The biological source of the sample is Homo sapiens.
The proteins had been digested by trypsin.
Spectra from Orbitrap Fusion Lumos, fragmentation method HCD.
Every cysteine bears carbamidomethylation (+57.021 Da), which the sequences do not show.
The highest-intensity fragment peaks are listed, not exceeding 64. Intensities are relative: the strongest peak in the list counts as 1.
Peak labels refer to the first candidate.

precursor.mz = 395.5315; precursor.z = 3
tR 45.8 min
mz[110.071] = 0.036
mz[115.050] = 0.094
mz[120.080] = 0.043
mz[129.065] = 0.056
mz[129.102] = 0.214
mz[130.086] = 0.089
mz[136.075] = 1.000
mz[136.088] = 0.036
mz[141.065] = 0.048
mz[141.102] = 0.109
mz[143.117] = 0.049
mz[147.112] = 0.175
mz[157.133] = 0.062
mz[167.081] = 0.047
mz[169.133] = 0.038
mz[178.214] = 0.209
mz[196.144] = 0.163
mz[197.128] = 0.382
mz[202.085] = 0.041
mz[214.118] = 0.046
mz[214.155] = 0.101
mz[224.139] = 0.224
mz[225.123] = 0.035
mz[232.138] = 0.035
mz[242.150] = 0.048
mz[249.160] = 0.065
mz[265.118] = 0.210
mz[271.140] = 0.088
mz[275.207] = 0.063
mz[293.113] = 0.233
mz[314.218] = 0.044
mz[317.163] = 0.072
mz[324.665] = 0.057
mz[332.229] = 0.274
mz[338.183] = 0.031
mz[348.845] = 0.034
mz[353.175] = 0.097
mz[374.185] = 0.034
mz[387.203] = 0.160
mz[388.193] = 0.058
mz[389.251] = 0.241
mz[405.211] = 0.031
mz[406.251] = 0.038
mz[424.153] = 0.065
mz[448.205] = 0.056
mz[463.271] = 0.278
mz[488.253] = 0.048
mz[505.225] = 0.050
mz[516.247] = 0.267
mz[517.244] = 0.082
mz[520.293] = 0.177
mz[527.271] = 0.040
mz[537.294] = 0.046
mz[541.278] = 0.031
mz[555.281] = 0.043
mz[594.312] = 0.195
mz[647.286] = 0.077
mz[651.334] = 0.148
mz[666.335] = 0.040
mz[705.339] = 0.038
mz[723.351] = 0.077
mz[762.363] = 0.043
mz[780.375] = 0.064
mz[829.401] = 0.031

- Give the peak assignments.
  147.112 y1 +K
389.251 y2 +K[GG]
520.293 y3 +M
651.334 y4 +M
780.375 y5 +E
242.150 b2 +QL
405.211 b3 +Y
129.102 y1-H2O
130.086 y1-NH3
762.363 y5-H2O
224.139 b2-H2O
225.123 b2-NH3
387.203 b3-H2O
388.193 b3-NH3
516.247 b4-H2O
647.286 b5-H2O
214.155 a2
265.118 YE-CO internal
293.113 YE internal
374.185 MK[GG] internal
424.153 YEM internal
505.225 MMK[GG] internal
136.075 immonium Y

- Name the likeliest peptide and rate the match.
  QLYEMMK[GG]K 0.99

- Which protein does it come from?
  Glycerol kinase 5 (GK5, Q6ZS86), residues 419 to 426.

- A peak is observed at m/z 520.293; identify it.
  m/z 520.293 is y3: the last 3 residues (MKK), charge 1+.

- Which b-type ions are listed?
  b2 and b3.